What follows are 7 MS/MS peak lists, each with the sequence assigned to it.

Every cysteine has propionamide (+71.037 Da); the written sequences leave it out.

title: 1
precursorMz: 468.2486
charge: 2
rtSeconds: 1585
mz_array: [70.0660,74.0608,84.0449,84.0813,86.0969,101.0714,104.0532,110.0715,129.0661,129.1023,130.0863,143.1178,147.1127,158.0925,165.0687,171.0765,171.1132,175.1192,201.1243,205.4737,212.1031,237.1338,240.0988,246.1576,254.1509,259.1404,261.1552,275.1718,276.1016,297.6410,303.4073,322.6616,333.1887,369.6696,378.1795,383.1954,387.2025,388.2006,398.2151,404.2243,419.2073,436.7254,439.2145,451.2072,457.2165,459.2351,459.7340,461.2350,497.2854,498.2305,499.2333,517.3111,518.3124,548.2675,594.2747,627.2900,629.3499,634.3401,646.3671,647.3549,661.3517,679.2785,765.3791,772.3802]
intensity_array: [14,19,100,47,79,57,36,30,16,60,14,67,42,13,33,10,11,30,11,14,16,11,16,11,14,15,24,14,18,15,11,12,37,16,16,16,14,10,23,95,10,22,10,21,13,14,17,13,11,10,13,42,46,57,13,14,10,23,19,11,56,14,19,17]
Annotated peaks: y(1) +K at 147.1127, y(2) +N at 261.1552, y(3) +H at 398.2151, y(4) +V at 497.2854, y(5) +H at 634.3401, y(6) +M at 765.3791, y(6)(2+) at 383.1954, b(2) +GL at 171.1132, b(4) +MH at 439.2145, y(1)-H2O at 129.1023, y(1)-NH3 at 130.0863, a(2) at 143.1178, prec-H2O(2+) at 459.2351, prec-NH3(2+) at 459.7340, immonium K-NH3 at 84.0813, immonium L/I at 86.0969, immonium M at 104.0532, immonium H at 110.0715
Top candidate: GLMHVHNK - almost certain, 99%

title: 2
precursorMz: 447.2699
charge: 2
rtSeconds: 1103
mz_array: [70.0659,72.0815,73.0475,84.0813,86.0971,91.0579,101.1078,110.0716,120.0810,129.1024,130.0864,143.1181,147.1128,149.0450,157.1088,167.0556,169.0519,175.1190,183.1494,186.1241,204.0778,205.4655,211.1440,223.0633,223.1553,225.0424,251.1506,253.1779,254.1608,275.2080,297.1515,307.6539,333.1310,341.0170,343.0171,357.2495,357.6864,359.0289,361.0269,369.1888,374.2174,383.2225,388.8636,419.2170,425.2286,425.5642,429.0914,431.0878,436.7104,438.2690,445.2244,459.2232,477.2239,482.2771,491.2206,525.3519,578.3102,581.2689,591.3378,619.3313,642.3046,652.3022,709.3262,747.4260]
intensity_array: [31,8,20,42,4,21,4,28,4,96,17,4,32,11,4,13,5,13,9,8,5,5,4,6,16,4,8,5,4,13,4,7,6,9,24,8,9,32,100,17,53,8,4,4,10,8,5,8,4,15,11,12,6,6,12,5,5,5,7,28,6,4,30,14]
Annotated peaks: y(1) +K at 147.1128, y(2) +K at 275.2080, y(4) +LH at 525.3519, b(2) +RP at 254.1608, b(3) +D at 369.1888, b(4) +L at 482.2771, b(5) +H at 619.3313, b(6) +K at 747.4260, b(6)(2+) at 374.2174, y(1)-H2O at 129.1024, y(1)-NH3 at 130.0864, a(5) at 591.3378, prec-H2O(2+) at 438.2690, immonium P at 70.0659, immonium K-NH3 at 84.0813, immonium L/I at 86.0971, immonium K at 101.1078, immonium H at 110.0716
Top candidate: RPDLHKK - highly likely, 95%

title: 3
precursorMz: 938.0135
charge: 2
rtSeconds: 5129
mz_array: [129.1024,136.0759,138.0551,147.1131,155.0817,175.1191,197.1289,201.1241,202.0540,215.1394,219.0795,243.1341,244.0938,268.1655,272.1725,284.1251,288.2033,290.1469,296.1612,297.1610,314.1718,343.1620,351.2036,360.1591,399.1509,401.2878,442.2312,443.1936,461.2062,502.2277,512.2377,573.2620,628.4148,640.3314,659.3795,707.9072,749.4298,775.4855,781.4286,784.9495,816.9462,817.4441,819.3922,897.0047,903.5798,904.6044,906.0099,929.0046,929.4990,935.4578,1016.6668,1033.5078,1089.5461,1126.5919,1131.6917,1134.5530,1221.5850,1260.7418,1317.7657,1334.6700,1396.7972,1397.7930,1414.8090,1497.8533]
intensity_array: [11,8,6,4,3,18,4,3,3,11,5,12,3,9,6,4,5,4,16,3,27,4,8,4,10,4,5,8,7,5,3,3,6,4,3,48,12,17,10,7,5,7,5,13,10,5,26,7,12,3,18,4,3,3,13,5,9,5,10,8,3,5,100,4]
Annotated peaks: y(1) +R at 175.1191, y(2) +L at 288.2033, y(3) +I at 401.2878, y(5) +NL at 628.4148, y(6) +F at 775.4855, y(7) +K at 903.5798, y(8) +L at 1016.6668, y(9) +D at 1131.6917, y(10) +E at 1260.7418, y(11) +G at 1317.7657, y(11)(2+) at 659.3795, y(12) +P at 1414.8090, y(12)(2+) at 707.9072, y(13)(2+) +M(+15.99) at 781.4286, y(14)(2+) +A at 816.9462, b(2) +EL at 243.1341, b(3) +A at 314.1718, b(4) +M(+15.99) at 461.2062, y(12)-H2O at 1396.7972, y(12)-NH3 at 1397.7930, y(13)-CH4SO at 1497.8533, y(13)-CH4SO(2+) at 749.4298, y(14)-CH4SO(2+) at 784.9495, b(3)-H2O at 296.1612, b(4)-H2O at 443.1936, a(2) at 215.1394, prec-CH4SO(2+) at 906.0099, prec-H2O(2+) at 929.0046, prec-NH3(2+) at 929.4990, int PG at 155.0817, int AM(+15.99) at 219.0795, int PGE at 284.1251, int PGED at 399.1509, int PGEDL at 512.2377, int PGEDLK at 640.3314, y(14)(2+) iso1 at 817.4441
Top candidate: ELAM(+15.99)PGEDLKFNLILR - almost certain, 99%

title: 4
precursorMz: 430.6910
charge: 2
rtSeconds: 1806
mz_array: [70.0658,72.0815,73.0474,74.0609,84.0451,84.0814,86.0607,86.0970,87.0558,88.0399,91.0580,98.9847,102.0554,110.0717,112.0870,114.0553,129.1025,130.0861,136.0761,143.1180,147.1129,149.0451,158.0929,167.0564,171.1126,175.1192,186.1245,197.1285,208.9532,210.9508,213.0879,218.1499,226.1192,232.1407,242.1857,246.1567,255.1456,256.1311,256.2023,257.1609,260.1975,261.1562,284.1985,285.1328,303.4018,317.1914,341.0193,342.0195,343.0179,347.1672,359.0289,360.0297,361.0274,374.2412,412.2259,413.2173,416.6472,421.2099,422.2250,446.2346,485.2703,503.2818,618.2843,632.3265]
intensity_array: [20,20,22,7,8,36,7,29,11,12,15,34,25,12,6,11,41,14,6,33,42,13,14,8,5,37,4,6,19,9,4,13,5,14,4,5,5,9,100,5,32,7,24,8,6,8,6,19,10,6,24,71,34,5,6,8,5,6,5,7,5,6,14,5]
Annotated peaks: y(1) +R at 175.1192, y(2) +A at 246.1567, y(3) +A at 317.1914, y(4) +E at 446.2346, y(6) +GD at 618.2843, b(1) +(+42.01)-A at 114.0553, y(1)-NH3 at 158.0929, a(1) at 86.0607, immonium E-H2O at 84.0451, immonium D at 88.0399, immonium E at 102.0554, immonium R-NH3 at 112.0870
Top candidate: (+42.01)-AEGDEAAR - highly likely, 90%

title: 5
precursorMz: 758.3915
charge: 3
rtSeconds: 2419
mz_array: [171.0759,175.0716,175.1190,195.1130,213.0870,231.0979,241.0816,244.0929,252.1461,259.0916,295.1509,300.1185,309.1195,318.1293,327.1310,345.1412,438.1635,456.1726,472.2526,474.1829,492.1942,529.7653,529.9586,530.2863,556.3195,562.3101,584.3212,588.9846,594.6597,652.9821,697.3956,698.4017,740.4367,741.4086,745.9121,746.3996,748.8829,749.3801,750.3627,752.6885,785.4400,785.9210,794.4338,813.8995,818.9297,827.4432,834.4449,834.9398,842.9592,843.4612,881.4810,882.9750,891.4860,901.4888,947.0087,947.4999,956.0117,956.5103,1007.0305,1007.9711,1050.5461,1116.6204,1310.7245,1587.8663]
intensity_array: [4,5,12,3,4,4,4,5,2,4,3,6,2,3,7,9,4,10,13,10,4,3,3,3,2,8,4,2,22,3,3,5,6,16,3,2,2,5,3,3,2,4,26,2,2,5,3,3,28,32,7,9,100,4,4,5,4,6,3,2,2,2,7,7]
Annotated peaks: y(4) at 472.2526, y(6) +PK at 697.3956, y(8) +PS at 881.4810, y(13)(2+) at 745.9121, y(14) +P at 1587.8663, y(14)(2+) at 794.4338, y(15)(2+) +P at 842.9592, y(16)(2+) +P at 891.4860, y(17)(2+) +E at 956.0117, b(2) +SS at 175.0716, b(5) +STE at 492.1942, y(14)-H2O(2+) at 785.4400, y(14)-NH3(2+) at 785.9210, y(15)-NH3(2+) at 834.4449, y(16)-NH3(2+) at 882.9750, y(17)-H2O(2+) at 947.0087, y(17)-NH3(2+) at 947.4999, b(3)-H2O at 244.0929, b(4)-H2O at 345.1412, b(5)-H2O at 474.1829, int PP at 195.1130, int TE-H2O at 213.0870, int TE at 231.0979, int STE-H2O at 300.1185, int STE at 318.1293, y(15)-NH3(2+) iso1 at 834.9398, y(15)(2+) iso1 at 843.4612, y(17)(2+) iso1 at 956.5103
Top candidate: SSSTEPPPPVRQEPSPKPNNK - highly likely, 90%

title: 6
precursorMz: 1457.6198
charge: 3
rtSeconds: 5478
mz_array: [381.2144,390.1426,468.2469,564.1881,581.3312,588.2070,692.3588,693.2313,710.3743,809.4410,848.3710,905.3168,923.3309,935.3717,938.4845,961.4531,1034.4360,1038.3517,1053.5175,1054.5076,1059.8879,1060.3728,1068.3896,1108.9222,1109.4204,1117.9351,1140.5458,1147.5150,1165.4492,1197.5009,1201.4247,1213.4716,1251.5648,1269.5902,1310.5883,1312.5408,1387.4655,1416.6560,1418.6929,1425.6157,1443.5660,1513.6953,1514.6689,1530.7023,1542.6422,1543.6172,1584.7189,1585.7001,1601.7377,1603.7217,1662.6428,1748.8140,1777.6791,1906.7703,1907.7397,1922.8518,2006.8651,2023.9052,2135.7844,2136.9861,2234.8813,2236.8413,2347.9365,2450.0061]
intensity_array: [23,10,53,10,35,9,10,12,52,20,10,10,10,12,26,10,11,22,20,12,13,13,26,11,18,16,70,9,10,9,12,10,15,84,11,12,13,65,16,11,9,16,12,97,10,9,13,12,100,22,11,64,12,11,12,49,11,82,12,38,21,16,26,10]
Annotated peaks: y(3) +YAK at 381.2144, y(4) +S at 468.2469, y(5) +L at 581.3312, y(6) +E at 710.3743, y(7) +V at 809.4410, y(8) +E at 938.4845, y(9) +D at 1053.5175, y(10) +S at 1140.5458, y(11) +E at 1269.5902, y(12) +F at 1416.6560, y(13) +N at 1530.7023, y(14) +A at 1601.7377, y(15) +F at 1748.8140, y(16) +C at 1922.8518, y(17) +T at 2023.9052, y(18) +I at 2136.9861, y(27)(2+) at 1585.7001, b(3) +TCN at 390.1426, b(4) +C at 564.1881, b(5) +E at 693.2313, b(7) +TE at 923.3309, b(8) +D at 1038.3517, b(9) +Y at 1201.4247, b(11) +GE at 1387.4655, b(13) +KF at 1662.6428, b(14) +D at 1777.6791, b(17) +END at 2135.7844, b(17)(2+) at 1068.3896, b(18) +V at 2234.8813, b(18)(2+) at 1117.9351, b(19) +I at 2347.9365, y(6)-H2O at 692.3588, y(11)-H2O at 1251.5648, y(14)-NH3 at 1584.7189, y(17)-NH3 at 2006.8651, b(7)-H2O at 905.3168, b(17)-NH3(2+) at 1059.8879, b(18)-H2O(2+) at 1108.9222, b(18)-NH3(2+) at 1109.4204, b(25)-H2O(2+) at 1542.6422
Top candidate: TCNCETEDYGEKFDENDVITCFANFESDEVELSYAK - almost certain, 99%

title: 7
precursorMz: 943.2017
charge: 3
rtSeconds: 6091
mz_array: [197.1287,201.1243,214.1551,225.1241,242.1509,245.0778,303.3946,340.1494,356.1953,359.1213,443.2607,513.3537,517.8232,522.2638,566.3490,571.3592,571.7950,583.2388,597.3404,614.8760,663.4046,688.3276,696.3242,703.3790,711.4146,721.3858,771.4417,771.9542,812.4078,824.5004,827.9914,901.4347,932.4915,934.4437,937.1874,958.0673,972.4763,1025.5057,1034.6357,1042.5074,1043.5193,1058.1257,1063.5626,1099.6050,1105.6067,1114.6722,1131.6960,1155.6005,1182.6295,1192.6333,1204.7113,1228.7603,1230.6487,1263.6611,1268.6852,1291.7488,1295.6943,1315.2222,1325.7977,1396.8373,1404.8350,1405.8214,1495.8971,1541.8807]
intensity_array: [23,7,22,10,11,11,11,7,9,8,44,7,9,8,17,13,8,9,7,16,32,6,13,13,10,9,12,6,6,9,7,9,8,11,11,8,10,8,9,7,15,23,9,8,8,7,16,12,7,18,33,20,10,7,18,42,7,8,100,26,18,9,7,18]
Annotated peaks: y(4) at 443.2607, y(5) +K at 571.3592, y(10) at 1204.7113, y(11) +S at 1291.7488, y(12) +L at 1404.8350, y(13) +H at 1541.8807, y(13)(2+) at 771.4417, y(14)(2+) +I at 827.9914, y(16)(2+) +FL at 958.0673, y(18)(2+) +SL at 1058.1257, y(19)(2+) +I at 1114.6722, b(2) +QL at 242.1509, b(2)-NH3 at 225.1241, b(3)-NH3 at 340.1494, b(5)-NH3 at 583.2388, b(6)-NH3 at 696.3242, b(9)-NH3 at 1043.5193, b(10)-H2O at 1155.6005, b(11)-H2O at 1268.6852, b(12)-H2O(2+) at 703.3790, b(18)-H2O(2+) at 1063.5626, a(2) at 214.1551, prec-H2O(3+) at 937.1874, int IS at 201.1243, int DE at 245.0778, int DEN at 359.1213
Top candidate: QLDENISLFLIHLSPYFLLKPAQK - highly likely, 90%

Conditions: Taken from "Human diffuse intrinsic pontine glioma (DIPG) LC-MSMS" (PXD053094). Organism: Homo sapiens. The sample: material: anti-Flag immunoprecipitate from whole-cell lysate; extract: Flag affinity pull-down, SDS-PAGE gel bands. Protease for the digest: trypsin. Mass spectrometer: Q Exactive HF. Fragmentation method: HCD.